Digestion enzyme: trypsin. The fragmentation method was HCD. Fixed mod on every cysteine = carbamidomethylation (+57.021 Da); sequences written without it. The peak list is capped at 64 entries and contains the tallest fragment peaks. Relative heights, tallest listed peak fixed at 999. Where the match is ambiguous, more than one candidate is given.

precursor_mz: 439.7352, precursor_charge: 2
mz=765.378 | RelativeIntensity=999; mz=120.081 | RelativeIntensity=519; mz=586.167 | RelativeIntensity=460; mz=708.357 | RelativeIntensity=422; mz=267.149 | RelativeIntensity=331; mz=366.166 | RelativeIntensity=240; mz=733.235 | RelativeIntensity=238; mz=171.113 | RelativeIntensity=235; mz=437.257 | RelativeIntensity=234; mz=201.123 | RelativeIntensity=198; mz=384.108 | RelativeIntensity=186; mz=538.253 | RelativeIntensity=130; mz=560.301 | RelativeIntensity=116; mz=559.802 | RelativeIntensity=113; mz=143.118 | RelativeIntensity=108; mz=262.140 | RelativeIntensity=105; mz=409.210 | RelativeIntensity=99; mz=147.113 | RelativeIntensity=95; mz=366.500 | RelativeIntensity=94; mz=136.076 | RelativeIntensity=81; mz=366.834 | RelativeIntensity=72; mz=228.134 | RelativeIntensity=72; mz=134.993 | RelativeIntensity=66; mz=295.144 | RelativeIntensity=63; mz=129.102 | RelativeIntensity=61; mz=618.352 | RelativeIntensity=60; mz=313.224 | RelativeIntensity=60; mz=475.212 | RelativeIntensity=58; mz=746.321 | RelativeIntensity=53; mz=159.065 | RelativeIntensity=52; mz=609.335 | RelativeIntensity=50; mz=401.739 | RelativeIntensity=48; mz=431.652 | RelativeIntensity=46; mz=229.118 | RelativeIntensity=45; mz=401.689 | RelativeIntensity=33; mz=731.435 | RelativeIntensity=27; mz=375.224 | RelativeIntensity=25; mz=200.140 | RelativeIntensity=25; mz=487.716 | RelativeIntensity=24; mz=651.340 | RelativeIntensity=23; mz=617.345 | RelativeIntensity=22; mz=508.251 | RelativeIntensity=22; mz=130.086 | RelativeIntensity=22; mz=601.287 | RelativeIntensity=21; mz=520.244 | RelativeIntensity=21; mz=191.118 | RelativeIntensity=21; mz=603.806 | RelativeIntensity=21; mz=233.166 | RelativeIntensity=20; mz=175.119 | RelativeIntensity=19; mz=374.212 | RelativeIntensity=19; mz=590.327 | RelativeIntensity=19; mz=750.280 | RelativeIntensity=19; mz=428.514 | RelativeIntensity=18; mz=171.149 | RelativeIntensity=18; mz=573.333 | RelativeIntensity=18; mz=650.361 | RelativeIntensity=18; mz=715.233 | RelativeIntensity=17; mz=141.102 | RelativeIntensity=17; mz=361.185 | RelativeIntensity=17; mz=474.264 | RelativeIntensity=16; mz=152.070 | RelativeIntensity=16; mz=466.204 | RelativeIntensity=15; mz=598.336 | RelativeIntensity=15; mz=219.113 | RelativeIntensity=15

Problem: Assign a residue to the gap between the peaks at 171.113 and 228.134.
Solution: Spacing 57.021 -> glycine (G), residue mass 57.021.

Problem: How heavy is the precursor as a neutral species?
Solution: Applying (m/z − 1.00728) × 2 yields 877.456 Da.

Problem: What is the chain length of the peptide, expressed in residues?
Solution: The peptide is 8 residues long.

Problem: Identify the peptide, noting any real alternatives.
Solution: LGGLQ[+0.9840]FDK 99%

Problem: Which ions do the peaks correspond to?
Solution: {"Imm-F": 120.081, "y1-H2O": 129.102, "y1-NH3": 130.086, "a2": 143.118, "y1": 147.113, "b2": 171.113, "a3": 200.140, "b3": 228.134, "y2": 262.140, "y3": 409.210, "y4-H2O": 520.244, "y4": 538.253, "y5": 651.340, "y6": 708.357, "y7": 765.378}

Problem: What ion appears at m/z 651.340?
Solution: Peak at m/z 651.340, assigned y5: the last 5 residues (LQFDK), charge 1+.